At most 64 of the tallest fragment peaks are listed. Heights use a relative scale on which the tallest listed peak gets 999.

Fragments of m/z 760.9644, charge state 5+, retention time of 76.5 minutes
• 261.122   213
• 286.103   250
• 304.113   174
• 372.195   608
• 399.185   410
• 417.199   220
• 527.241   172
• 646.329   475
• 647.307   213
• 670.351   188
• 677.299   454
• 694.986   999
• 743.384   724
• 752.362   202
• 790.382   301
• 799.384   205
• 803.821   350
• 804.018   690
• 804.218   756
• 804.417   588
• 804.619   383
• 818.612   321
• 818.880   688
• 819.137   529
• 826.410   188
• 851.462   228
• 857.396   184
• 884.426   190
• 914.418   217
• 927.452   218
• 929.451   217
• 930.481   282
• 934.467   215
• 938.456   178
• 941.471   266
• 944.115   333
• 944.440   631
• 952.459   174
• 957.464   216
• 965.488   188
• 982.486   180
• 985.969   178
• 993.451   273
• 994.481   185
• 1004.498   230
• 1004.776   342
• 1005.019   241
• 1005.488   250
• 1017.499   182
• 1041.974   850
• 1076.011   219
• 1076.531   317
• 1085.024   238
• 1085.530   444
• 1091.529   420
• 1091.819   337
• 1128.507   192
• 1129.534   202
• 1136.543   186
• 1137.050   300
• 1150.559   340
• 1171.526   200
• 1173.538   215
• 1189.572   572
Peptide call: ISESIPYLKEGIESGDPGTDDGRFYFHLGDAMQR (probable)
Formula: C167H250N44O56S | Matched intensity: 23% | Backbone bonds with an ion: 9 of 33 | Protein match: Aspartyl/asparaginyl beta-hydroxylase (Asph, Q8BSY0) | Organism: Mus musculus | Neutral mass: 3799.786 Da | Residues whose order the peaks leave open: I1-S4, I5-E13, S14-D16, G18-T19, G22-F26, G29-R34
Matched peaks: 694.986 y18^3, 1041.974 y18^2, 677.299 y6, 399.185 b4-H2O, 790.382 y7, 993.451 y17^2, 286.103 internal SES-H2O, 417.199 b4, 927.452 y8, 914.418 y15^2, 799.384 y13^2, 1171.526 y21^2, 304.113 internal SES

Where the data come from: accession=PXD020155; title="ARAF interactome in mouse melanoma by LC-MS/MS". Sample from Mus musculus. Conditions of this sample: strain: NRAS-mutated mouse melanoma cells; material: cultured melanoma cells; medium: HAM F-12 with 10% fetal bovine serum; extract: anti-ARAF immunoprecipitation, on-bead tryptic digest. Protein cleavage by trypsin. Fragmentation: HCD; instrument: Q Exactive HF-X.